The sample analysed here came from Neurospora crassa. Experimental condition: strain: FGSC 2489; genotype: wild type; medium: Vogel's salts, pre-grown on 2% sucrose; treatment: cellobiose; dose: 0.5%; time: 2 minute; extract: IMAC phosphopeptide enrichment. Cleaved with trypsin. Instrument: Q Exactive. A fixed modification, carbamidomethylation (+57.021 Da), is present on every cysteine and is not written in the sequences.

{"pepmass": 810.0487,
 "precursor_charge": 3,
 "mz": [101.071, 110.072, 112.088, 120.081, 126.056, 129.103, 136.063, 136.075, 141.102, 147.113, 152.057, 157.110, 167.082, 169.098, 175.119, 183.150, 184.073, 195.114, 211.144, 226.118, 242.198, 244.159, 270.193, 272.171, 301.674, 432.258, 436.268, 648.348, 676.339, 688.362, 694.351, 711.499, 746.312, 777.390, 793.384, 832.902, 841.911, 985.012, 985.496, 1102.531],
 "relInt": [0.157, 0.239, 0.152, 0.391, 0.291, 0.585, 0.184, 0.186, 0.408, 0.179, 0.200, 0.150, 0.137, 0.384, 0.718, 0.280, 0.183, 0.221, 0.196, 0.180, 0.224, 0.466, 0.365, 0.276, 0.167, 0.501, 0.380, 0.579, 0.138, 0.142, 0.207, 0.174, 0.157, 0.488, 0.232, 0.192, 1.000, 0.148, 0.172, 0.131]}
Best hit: RIPS(ph)PDPPPATASAGESDDGVRR [90%]
Modified residues: phosphorylation on S4 | Calculated mass: 2427.1180 Da | Precursor mass error: +2.6 ppm | Bond coverage: 6 of 22 | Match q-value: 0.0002 | Organism: Neurospora crassa | Observed mass: 2427.124 Da | Residues whose order the peaks leave open: R1-I2, P3-D6, P8-D18, G20-R22
Peak annotations: {"112.088": "imm(R-17)", "141.102": "int PA-28", "157.110": "y1-18", "169.098": "int PA", "175.119": "y1", "183.150": "int IP-28", "195.114": "int PP", "211.144": "int IP", "242.198": "a2", "244.159": "y4^2", "270.193": "b2", "301.674": "y5^2", "436.268": "b4-98", "648.348": "b6-98", "777.390": "parent-98^3", "793.384": "y16^2", "832.902": "y17-18^2", "841.911": "y17^2"}